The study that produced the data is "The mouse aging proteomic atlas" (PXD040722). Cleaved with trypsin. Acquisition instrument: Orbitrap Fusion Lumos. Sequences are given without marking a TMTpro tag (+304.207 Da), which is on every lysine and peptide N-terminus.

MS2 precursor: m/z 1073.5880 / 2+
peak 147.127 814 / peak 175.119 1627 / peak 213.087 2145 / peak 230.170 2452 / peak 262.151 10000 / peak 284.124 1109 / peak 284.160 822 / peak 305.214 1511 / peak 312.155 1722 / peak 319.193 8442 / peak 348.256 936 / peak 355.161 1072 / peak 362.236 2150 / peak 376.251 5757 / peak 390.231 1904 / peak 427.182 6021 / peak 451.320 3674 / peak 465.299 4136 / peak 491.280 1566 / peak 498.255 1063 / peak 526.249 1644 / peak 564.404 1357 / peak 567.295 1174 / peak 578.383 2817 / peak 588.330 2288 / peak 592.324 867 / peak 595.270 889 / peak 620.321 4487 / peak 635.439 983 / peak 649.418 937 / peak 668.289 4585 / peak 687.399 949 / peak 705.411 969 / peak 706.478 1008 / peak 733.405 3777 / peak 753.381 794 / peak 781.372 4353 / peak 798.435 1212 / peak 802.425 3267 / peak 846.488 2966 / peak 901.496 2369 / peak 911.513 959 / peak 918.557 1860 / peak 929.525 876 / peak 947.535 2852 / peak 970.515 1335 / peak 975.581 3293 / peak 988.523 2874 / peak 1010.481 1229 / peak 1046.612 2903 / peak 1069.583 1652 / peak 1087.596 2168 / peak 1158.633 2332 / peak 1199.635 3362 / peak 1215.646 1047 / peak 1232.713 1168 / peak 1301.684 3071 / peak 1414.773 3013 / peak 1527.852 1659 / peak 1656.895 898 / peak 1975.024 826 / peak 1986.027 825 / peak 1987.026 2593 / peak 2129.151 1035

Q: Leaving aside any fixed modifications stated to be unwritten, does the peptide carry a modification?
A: No, none to report.

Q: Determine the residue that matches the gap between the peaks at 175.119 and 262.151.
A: Peak-to-peak difference 87.032; matches serine (S), residue mass 87.032.

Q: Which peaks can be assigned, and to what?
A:
| m/z | ion |
|---|---|
| 175.12 | y(1) |
| 262.15 | y(2) |
| 1199.64 | y(11) |
| 362.24 | b(1) |
| 491.28 | b(2) |
| 620.32 | b(3) |
| 733.41 | b(4) |
| 846.49 | b(5) |
| 947.54 | b(6) |
| 929.53 | b(6)-H2O |
| 592.32 | a(3) |
| 705.41 | a(4) |
| 305.21 | cleaved tag |

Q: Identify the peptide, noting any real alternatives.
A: GEEILTPLSVQQAVDSR
Reliability: high

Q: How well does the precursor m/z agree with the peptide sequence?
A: The deviation from the calculated m/z of 1073.5874 is +0.6 ppm.